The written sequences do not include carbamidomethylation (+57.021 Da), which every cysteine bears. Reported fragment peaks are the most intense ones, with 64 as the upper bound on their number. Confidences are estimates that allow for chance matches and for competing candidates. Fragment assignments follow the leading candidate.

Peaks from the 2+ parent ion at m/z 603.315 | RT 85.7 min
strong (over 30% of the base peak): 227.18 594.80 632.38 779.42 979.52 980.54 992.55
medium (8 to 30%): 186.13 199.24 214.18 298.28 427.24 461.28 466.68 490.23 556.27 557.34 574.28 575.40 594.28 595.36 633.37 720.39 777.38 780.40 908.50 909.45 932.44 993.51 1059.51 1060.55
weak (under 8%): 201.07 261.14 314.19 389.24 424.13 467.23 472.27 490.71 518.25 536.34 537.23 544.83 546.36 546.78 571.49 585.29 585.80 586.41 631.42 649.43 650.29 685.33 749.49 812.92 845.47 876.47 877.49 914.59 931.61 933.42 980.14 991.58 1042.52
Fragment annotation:
461.28: y3 +WQK
632.38: y5 +GN
779.42: y6 +F
908.50: y7 +E
979.52: y8 +A
490.23: y8 2+
546.78: y9 2+ +L
227.18: b2 +LL
298.28: b3 +A
427.24: b4 +E
574.28: b5 +F
631.42: b6 +G
931.61: b8 +NW
1059.51: b9 +Q
556.27: b5-H2O
914.59: b8-NH3
1042.52: b9-NH3
199.24: a2
546.36: a5
594.80: precursor-H2O 2+
633.37: y5 iso1
780.40: y6 iso1
909.45: y7 iso1
1060.55: b9 iso1
Proposed peptides:
- LLAEFGNWQK (confidence 0.99)
Theoretical neutral mass: 1204.6241 Da
Bonds covered: 9 of 9
From protein: CHAT domain-containing protein (AB1Y20_005599, A0AB34J4N6)
Protein positions: 209-218
Neutral mass: 1204.615 Da
Residues whose order the peaks leave open: none

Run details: The sample comes from Prymnesium parvum. The sample: strain: 12B1; material: lyophilized cell pellet; extract: tryptic peptides (urea/SDS lysate). Cleaved with trypsin. Acquired on Orbitrap Fusion with CID. Fragment masses are of low resolution, good to about 0.5 m/z.